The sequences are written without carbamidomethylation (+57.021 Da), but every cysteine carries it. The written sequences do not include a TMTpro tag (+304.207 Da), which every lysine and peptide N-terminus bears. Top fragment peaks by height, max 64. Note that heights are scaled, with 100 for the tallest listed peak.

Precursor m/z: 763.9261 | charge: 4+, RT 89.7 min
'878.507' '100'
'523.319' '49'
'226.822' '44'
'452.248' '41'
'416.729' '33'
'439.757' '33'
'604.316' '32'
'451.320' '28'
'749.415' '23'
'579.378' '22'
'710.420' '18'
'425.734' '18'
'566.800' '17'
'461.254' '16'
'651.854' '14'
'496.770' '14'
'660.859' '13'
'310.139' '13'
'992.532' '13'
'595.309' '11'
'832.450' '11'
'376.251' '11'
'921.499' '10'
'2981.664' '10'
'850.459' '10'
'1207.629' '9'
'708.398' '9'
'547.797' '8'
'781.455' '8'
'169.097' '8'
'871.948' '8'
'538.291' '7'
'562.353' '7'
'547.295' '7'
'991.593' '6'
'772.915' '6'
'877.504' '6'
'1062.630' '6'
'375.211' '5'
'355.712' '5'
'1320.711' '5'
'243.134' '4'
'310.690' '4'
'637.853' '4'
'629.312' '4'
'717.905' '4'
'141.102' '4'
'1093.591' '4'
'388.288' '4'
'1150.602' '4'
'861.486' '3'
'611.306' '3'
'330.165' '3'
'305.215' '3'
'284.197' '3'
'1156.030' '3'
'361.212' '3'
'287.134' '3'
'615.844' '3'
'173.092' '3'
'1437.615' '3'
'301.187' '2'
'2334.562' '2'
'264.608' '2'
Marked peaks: 451.320 (y1), 579.378 (y2), 710.420 (y3), 355.712 (y3^2), 781.455 (y4), 878.507 (y5), 439.757 (y5^2), 991.593 (y6), 1062.630 (y7), 376.251 (b1), 523.319 (b2), 749.415 (b4), 850.459 (b5), 921.499 (b6), 992.532 (b7), 1093.591 (b8), 1150.602 (b9), 1207.629 (b10), 1320.711 (b11), 562.353 (y2-NH3), 861.486 (y5-NH3), 832.450 (b5-H2O), 141.102 (int(PA-CO)), 169.097 (int(PA)), 173.092 (int(TA)), 243.134 (int(IE)), 284.197 (int(GII)), 287.134 (int(ATGG)), 330.165 (int(IES)), 305.215 (whole tag)
Candidates, best first:
  AFPETAATGGIIESELVAIPAMQK [almost certain]
Elemental formula: C125[13C]14H228N28[15N]4O41S | Calculated monoisotopic mass: 3051.6812 Da | Share of listed intensity explained: 53% | Cleavages seen: 17 of 23 | Measured neutral mass: 3051.675 Da

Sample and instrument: Proteins were subjected to digestion with trypsin. Mass spectrometer used: Orbitrap Fusion Lumos.